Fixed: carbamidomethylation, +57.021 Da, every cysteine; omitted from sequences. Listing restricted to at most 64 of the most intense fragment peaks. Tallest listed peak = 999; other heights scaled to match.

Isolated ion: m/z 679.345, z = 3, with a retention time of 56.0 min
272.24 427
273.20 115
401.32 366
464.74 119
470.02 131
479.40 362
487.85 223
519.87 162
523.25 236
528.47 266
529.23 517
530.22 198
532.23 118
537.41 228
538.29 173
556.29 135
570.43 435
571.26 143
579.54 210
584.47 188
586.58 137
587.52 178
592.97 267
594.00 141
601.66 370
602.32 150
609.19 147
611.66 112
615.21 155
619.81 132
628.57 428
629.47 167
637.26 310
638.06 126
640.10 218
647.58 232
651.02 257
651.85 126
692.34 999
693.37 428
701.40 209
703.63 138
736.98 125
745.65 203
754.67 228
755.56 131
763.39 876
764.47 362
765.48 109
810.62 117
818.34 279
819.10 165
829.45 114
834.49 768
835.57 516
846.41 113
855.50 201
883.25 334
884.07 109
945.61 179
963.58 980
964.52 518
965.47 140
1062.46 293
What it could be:
1. QGKGSLFQQVEAAYQEPR [very high]
Formula: C89H138N26O29
Theoretical neutral mass: 2035.0123 Da
Share of listed intensity explained: 59%
Bonds covered: 9 of 17
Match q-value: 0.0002
Organism: Sus scrofa
Measured neutral mass: 2035.013 Da
Order not shown by the fragments: Q1-Q8, P17-R18
Fragment ions:
- 272.24: y2
- 401.32: y3
- 487.85: b9 2+
- 529.23: y4
- 530.22: y4 13C
- 537.41: b10 2+
- 592.97: b11-H2O 2+
- 601.66: b11 2+
- 628.57: b12-H2O 2+
- 637.26: b12 2+
- 692.34: y5
- 693.37: y5 13C
- 701.40: b7-NH3
- 754.67: b14 2+
- 763.39: y6
- 764.47: y6 13C
- 829.45: b8-NH3
- 834.49: y7
- 835.57: y7 13C
- 846.41: b8
- 883.25: b16 2+
- 963.58: y8
- 964.52: y8 13C
- 1062.46: y9

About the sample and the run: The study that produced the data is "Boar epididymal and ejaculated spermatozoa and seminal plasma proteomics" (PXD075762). Taxonomy: Sus scrofa domesticus. Sample conditions: strain: Pietrain; material: ejaculated spermatozoa; health: mature fertile; fraction: gel band 3; extract: SDS extraction, SDS-PAGE in-gel tryptic digest. Cleaved with trypsin. Instrument: LTQ Orbitrap Velos, CID. Fragments were measured at unit resolution, so match them within 0.5 m/z.